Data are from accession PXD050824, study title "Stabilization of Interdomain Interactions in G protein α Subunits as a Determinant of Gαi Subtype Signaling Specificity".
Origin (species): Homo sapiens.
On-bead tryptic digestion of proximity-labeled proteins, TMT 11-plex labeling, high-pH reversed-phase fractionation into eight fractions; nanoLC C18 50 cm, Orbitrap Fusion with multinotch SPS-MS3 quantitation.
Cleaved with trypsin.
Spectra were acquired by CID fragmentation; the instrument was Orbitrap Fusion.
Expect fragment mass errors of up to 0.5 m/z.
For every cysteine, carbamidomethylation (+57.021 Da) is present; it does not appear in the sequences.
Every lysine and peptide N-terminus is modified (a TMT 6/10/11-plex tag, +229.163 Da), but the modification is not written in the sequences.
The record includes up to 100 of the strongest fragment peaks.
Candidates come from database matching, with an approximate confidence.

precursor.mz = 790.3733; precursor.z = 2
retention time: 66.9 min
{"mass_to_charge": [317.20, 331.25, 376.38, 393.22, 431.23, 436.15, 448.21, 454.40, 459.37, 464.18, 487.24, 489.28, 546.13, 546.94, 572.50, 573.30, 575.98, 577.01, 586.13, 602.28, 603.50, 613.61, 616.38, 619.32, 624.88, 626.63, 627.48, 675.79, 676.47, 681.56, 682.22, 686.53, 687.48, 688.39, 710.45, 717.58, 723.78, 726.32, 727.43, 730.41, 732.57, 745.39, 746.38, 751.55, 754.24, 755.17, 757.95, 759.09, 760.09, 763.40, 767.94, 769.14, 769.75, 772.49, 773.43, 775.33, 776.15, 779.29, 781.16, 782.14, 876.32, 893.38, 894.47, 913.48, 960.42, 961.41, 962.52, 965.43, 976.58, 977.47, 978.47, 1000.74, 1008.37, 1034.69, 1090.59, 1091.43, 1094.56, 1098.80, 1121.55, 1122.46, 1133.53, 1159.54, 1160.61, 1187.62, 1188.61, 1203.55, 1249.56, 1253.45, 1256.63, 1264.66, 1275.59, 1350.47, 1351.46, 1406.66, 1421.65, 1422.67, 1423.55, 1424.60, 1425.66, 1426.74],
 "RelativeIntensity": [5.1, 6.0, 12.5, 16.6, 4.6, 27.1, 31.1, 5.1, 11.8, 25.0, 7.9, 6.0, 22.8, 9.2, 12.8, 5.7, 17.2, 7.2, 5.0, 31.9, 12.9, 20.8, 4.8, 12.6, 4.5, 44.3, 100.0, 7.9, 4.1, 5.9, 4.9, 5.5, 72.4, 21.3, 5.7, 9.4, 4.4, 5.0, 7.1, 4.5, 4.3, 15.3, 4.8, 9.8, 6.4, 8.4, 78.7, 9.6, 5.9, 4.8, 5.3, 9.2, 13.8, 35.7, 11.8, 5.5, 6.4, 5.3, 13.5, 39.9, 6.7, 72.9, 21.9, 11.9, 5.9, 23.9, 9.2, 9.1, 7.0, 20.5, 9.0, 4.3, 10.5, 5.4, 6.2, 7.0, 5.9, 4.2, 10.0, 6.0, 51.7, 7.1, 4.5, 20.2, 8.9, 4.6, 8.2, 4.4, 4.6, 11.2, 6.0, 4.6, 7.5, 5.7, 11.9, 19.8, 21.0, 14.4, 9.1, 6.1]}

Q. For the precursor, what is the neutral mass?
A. Computed: 1578.732 Da. Method: (m/z − 1.00728) × 2.

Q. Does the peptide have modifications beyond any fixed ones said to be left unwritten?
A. None.

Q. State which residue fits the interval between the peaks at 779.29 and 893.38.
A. Observed difference: 114.09. Matching residue: asparagine (N). Residue mass: 114.04.

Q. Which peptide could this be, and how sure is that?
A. TQLDNCPESMR
Confidence: 99%
Also possible: none found

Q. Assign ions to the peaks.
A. 893.38: y7+ | 687.48: b4+ | 602.28: y5-NH3+ | 961.41: b6+ | 894.47: y7+ isotope | 688.39: b4+ isotope | 1187.62: b8+ | 393.22: y3+ | 572.50: b3+ | 619.32: y5+ | 459.37: b2+ | 1008.37: y8+ | 1121.55: y9+ | 962.52: b6+ isotope | 1188.61: b8+ isotope | 1249.56: y10+ | 1159.54: a8+ | 876.32: y7-NH3+ | 1122.46: y9+ isotope | 331.25: b1+ | 779.29: y6+ | 431.23: a2+ | 1256.63: b9-H2O+

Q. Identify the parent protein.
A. Pleckstrin homology-like domain family B member 2 (PHLDB2, Q86SQ0), residues 691 to 701.